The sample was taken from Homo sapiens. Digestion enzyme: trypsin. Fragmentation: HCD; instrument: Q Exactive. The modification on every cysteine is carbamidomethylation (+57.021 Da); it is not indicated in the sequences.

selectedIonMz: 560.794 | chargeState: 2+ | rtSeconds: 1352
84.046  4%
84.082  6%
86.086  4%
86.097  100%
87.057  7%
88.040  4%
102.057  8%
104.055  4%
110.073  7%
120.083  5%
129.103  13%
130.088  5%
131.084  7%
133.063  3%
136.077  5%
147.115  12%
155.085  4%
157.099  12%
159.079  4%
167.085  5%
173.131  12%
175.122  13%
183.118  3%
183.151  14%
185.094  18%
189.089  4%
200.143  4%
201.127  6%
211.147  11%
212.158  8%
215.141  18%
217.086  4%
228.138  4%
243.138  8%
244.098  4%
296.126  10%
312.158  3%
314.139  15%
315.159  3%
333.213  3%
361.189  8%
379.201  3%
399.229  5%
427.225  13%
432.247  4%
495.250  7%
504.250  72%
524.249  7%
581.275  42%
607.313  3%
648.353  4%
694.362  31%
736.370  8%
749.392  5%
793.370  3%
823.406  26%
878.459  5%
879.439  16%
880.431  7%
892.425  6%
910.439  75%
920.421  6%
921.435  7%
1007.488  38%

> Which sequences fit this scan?
IPSELGYGER
Certainty: firm

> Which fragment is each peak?
imm E-H2O 84.05
imm L/I 86.10
imm E 102.06
imm Y 136.08
int PS-CO 157.10
int PS-H2O 167.09
y1 175.12
a2 183.15
int PS 185.09
int SE-CO 189.09
b2 211.15
int EL-CO 215.14
int SE 217.09
int EL 243.14
int PSE-H2O 296.13
int PSE 314.14
y3 361.19
a4 399.23
b4 427.23
y9-H2O++ 495.25
y9++ 504.25
y4 524.25
y5 581.28
y6 694.36
y7 823.41
y8-H2O 892.43
y8 910.44
y9 1007.49

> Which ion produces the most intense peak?
m/z 86.097 is identified as imm L/I, representing the immonium ion of leucine or isoleucine.

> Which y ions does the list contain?
y1, y3, y4, y5, y6, y7, y8 and y9.